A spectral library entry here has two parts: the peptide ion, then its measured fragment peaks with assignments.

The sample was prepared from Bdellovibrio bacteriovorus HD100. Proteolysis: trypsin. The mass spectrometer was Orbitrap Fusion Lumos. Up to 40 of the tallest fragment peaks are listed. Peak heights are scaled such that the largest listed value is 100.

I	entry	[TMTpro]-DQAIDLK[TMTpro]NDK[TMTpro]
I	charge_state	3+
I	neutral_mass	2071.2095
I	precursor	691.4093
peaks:
(226.812,19%)
(226.828,41%)
(230.170,27%)
(233.181,9%)
(305.214,20%) tag ion
(376.253,12%)
(388.289,11%)
(420.240,46%) b1
(451.319,47%) y1
(470.766,10%)
(489.335,16%)
(535.289,10%)
(548.300,19%) b2
(556.854,9%) y4 2+
(566.345,15%) y2
(570.805,25%)
(613.391,35%) y5 2+
(619.336,24%) b3
(620.380,45%)
(680.388,28%) y3
(732.421,19%) b4
(762.970,10%) y8 2+
(811.456,22%) b9 2+
(820.464,11%)
(826.997,17%) y9 2+
(847.446,62%) b5
(884.509,11%)
(922.025,19%)
(956.045,73%)
(959.051,100%)
(1064.648,10%)
(1340.809,9%) y6
(1749.940,35%)
(1751.936,22%)
(1753.940,19%)
(1755.959,12%)
(1757.988,11%)
(1759.993,10%)
(1761.975,39%)
(1763.979,24%)
Estimated confidence: 0.99

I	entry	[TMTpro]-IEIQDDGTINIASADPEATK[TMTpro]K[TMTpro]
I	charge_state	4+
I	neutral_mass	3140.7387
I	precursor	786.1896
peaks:
(200.139,5%) int. IN-CO
(226.821,8%)
(228.133,10%) int. IN
(230.169,4%)
(305.213,4%) tag ion
(330.715,5%)
(371.118,5%)
(394.744,6%)
(418.297,13%) b1
(451.318,9%) y1
(492.837,5%) y3 2+
(528.356,11%) y4 2+
(547.339,29%) b2
(565.804,6%)
(579.799,12%)
(588.805,9%)
(622.344,8%)
(636.341,8%)
(640.902,7%)
(641.403,100%) y6 2+
(660.423,30%) b3
(698.916,16%) y7 2+
(734.434,10%) y8 2+
(758.909,11%)
(777.950,25%) y9 2+
(788.481,23%) b4
(804.459,3%) y10-H2O 2+
(813.468,42%) y10 2+
(870.010,6%) y11 2+
(903.508,11%) b5
(927.032,11%) y12 2+
(1018.534,10%) b6
(1075.554,8%) b7
(1122.662,5%)
(1125.675,6%)
(1126.680,7%)
(1158.591,23%) b8-H2O
(1176.604,16%) b8
(1281.802,5%) y6
(1403.730,4%) b10
Estimated confidence: 0.99

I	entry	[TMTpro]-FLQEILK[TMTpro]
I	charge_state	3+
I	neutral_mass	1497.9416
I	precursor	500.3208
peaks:
(186.364,6%)
(216.097,18%)
(226.821,100%)
(241.081,8%)
(305.213,8%) tag ion
(329.181,8%)
(347.215,6%)
(354.352,5%)
(391.130,5%)
(407.257,6%)
(422.529,5%)
(424.287,5%) a1
(451.319,67%) y1
(452.283,44%) b1
(477.072,7%)
(508.339,34%)
(549.704,5%)
(564.403,59%) y2
(565.364,33%) b2
(582.393,7%)
(591.357,6%)
(671.404,27%)
(690.416,9%)
(693.423,23%) b3
(745.362,5%)
(745.445,6%)
(794.474,10%) a4
(802.829,6%)
(822.464,46%) b4
Estimated confidence: 0.99